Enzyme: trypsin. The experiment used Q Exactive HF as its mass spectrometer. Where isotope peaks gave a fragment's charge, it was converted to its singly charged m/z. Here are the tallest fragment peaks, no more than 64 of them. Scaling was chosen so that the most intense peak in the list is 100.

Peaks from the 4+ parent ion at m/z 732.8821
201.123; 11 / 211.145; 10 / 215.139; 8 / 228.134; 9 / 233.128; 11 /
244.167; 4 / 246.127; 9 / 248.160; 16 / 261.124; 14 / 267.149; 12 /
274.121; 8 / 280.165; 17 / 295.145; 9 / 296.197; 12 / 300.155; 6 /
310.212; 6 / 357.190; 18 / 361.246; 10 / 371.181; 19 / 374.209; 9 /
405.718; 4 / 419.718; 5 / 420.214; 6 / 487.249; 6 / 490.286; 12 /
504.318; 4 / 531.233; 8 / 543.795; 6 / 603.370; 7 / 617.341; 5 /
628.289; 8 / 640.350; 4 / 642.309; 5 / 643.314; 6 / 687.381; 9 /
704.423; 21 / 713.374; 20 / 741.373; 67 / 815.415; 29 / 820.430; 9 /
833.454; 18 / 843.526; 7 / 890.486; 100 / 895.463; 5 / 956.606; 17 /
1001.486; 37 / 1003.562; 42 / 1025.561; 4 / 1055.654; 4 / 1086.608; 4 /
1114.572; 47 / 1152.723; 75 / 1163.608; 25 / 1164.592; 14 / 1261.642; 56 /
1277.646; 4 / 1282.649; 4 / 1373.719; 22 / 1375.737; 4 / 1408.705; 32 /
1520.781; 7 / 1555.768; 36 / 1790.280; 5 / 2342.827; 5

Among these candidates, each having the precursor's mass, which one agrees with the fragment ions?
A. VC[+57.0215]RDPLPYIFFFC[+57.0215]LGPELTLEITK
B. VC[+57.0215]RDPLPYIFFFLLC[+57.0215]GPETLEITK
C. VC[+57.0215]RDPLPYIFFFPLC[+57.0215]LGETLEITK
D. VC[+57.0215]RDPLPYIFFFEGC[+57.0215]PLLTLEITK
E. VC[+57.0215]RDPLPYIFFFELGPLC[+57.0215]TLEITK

The answer is C, VC[+57.0215]RDPLPYIFFFPLC[+57.0215]LGETLEITK. Counting the matched b and y ions gives 18 for A, 19 for B, 21 for C, 18 for D and 18 for E.

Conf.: 99%
Ions assigned:
ion	m/z
y2	248.16
y3	361.25
y4	490.29
y5	603.37
y6	704.42
y7	833.45
y8	890.49
y9	1003.56
y10	1163.61
y12	1373.72
y12^2	687.38
y13	1520.78
b4	531.23
b5	628.29
b6	741.37
b7^2	419.72
b8	1001.49
b9	1114.57
b10	1261.64
b11	1408.71
b12	1555.77
b7-18	820.43
a6	713.37
int. PL	211.15
int. TL	215.14
int. PY-28	233.13
int. LC[+57.0215]-28	246.13
int. PY	261.12
int. FF-28	267.15
int. LC[+57.0215]	274.12
int. FF	295.15
int. LGE	300.16
int. LPY	374.21
int. PYIFFF	815.42